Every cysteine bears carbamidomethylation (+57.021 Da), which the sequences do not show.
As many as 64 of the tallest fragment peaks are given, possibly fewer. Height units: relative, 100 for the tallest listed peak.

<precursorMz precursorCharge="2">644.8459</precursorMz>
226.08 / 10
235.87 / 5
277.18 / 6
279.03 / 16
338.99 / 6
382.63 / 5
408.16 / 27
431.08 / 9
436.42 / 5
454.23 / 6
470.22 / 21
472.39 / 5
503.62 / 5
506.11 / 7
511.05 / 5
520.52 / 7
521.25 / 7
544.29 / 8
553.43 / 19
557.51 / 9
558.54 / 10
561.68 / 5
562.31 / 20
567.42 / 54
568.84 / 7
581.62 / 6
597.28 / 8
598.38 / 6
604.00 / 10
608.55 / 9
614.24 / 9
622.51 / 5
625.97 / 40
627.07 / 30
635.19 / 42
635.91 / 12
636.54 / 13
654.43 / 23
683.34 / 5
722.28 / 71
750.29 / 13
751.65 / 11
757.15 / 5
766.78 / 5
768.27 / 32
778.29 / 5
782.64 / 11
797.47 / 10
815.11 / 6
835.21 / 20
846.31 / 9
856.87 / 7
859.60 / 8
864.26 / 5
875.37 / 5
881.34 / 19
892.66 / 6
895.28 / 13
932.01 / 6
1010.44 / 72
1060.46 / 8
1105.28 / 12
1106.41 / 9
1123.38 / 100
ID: DLPQLSNLELF, probability 99%
PTMs: none
Molecular formula: C59H93N13O19
Error: +4.8 ppm
Share of listed intensity explained: 46%
Bond coverage: 8 of 10
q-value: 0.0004
Protein's organism: Acetobacterium wieringae
Neutral mass: 1287.677 Da
Specificity: one end was not made by the enzyme
Stretches of unproven order: D1-L2, P3-Q4
Explained peaks:
| m/z | ion |
|---|---|
| 279.03 | y2+ |
| 408.16 | y3+ |
| 521.25 | y4+ |
| 635.19 | y5+ |
| 722.28 | y6+ |
| 835.21 | y7+ |
| 1060.46 | y9+ |
| 454.23 | b4+ |
| 768.27 | b7+ |
| 881.34 | b8+ |
| 1010.44 | b9+ |
| 1123.38 | b10+ |
| 750.29 | b7-H2O+ |
| 864.26 | b8-NH3+ |
| 635.91 | prec-H2O++ |

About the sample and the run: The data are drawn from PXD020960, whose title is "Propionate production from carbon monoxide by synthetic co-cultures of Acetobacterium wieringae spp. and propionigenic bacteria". Species listed for the study: Acetobacterium wieringae and Anaerotignum neopropionicum DSM 3847. Sample details: strain: Acetobacterium wieringae strain JM + Anaerotignum neopropionicum DSM 3847; material: cell pellet; treatment: carbon monoxide with 20 mM acetate; medium: basal medium with 1 mM formate, 0.1 g/L yeast extract, 20 mM acetate, CO/N2/CO2 (50:30:20) headspace; time: day 15; extract: SDS lysate, in-gel trypsin digest; fraction: gel slice 2. Protease: trypsin. These are CID spectra acquired on LTQ Orbitrap. Fragment masses are of low resolution, good to about 0.5 m/z.